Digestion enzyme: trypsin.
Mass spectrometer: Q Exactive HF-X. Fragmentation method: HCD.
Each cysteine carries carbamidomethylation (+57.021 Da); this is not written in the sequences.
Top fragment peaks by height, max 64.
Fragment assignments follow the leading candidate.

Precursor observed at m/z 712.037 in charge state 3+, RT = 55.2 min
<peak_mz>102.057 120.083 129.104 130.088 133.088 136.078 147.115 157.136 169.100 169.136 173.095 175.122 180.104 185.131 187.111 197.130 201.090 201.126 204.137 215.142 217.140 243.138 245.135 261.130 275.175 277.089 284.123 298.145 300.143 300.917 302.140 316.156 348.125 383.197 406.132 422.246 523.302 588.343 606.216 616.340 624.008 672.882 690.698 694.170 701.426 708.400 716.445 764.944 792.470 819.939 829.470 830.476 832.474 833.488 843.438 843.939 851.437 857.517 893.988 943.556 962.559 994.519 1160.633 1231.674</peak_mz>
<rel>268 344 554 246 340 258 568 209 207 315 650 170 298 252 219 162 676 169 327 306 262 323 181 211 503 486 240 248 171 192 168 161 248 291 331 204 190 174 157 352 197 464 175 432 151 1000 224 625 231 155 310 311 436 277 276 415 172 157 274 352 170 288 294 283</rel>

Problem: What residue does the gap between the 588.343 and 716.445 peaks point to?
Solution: The residue matching the gap of 128.102 is lysine (K), residue mass 128.095.

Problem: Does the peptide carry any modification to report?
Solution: Yes - oxidation on M3.

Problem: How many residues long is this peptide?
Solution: Residue count: 20.

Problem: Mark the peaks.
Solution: 102.057 (immonium E), 129.104 (y_1-H2O), 130.088 (y_1-NH3), 147.115 (y_1), 173.095 (a_2), 187.111 (y_2-NH3), 201.090 (b_2), 204.137 (y_2), 275.175 (y_3), 348.125 (b_3), 406.132 (internal-EM[+15.9949]E), 523.302 (y_10++), 588.343 (y_6), 606.216 (b_5), 616.340 (y_12++), 672.882 (y_13++), 690.698 (precursor-CH4SO+++), 708.400 (y_14++), 716.445 (y_7), 764.944 (y_15++), 829.470 (y_16++), 893.988 (y_17++), 1160.633 (y_11), 1231.674 (y_12)

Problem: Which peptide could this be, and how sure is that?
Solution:
* AEM[+15.9949]EEIALADETVKEAIAGK (very high)

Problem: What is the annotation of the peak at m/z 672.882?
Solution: m/z 672.882 is assigned as y_13++, that is, the last 13 residues (LADETVKEAIAGK), charge 2+.

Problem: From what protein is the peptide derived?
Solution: Leucine--tRNA ligase (leuS, A0AAW8RHJ0, Carnobacterium divergens), residues 767 to 786.

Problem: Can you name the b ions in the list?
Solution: b2, b3 and b5.

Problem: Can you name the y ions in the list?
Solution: y1, y2, y3, y6, y7, y10, y11, y12, y13, y14, y15, y16 and y17.